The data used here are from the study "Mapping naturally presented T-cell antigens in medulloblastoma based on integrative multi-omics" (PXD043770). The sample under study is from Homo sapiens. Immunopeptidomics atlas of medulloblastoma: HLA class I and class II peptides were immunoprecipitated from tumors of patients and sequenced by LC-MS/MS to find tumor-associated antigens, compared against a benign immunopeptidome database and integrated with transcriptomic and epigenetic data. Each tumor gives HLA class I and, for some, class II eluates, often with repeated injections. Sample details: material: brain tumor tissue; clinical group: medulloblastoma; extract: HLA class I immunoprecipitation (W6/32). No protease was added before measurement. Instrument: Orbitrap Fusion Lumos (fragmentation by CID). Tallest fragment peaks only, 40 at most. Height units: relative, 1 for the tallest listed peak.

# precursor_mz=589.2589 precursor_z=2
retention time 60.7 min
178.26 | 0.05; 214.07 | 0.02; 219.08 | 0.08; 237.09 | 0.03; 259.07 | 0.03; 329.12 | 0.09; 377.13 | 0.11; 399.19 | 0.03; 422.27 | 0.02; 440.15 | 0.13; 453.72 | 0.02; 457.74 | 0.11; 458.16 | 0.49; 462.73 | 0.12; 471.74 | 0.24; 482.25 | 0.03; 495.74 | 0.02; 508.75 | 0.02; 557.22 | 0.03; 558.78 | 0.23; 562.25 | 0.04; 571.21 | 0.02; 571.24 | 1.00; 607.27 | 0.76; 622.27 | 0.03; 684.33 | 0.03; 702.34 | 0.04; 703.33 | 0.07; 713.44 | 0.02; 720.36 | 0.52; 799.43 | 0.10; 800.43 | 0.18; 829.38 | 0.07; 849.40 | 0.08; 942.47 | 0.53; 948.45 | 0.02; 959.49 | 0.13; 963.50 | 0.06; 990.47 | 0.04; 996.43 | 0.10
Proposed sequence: YSENIIEM(+15.99)Y
Est. probability: 99%
Modifications: oxidation on M8
Calculated mass: 1176.5009 Da
Intensity explained: 57%
Organism: Homo sapiens
Observed mass: 1176.503 Da
Fragment ions: 329.12 is y2; 440.15 is y3-H2O; 458.16 is y3; 571.24 is y4; 607.27 is b5; 684.33 is y5; 702.34 is b6-H2O; 703.33 is b6-NH3; 720.36 is b6; 849.40 is b7; 996.43 is b8